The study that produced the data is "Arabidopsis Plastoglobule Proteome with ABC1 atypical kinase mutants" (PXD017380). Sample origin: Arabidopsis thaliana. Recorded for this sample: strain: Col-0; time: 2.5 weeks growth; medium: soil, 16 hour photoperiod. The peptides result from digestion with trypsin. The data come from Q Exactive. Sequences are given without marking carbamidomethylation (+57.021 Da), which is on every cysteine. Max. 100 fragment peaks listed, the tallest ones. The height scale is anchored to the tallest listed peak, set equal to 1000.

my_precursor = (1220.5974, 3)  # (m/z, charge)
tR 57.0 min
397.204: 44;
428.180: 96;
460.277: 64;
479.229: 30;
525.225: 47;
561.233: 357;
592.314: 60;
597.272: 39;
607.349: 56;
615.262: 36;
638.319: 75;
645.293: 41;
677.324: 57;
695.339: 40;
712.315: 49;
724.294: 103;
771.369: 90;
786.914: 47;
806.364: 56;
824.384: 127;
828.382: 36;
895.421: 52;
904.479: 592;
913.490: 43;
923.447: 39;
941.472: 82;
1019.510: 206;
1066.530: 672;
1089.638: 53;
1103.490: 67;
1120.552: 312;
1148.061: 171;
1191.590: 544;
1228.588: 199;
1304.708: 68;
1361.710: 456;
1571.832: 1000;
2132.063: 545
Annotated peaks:
mz,ion
460.277,y4
607.349,y5 +F
904.479,y8 +PEA
1019.510,y9 +D
1120.552,y10 +T
1191.590,y11 +A
1361.710,y13 +GL
1571.832,y15 +PL
2132.063,y21
1066.530,y21 2+
1148.061,y22 2+ +Y
428.180,b5
525.225,b6 +P
638.319,b7 +L
695.339,b8 +G
824.384,b9 +E
895.421,b10 +A
677.324,b8-H2O
806.364,b9-H2O
561.233,int PGGSFD
645.293,int PEAFAE
Leading candidate: (fo)-VAGDGPLGEAEDLLYPGGSFDPLGLATDPEAFAELK, probability 35%
Measured neutral mass: 3658.770 Da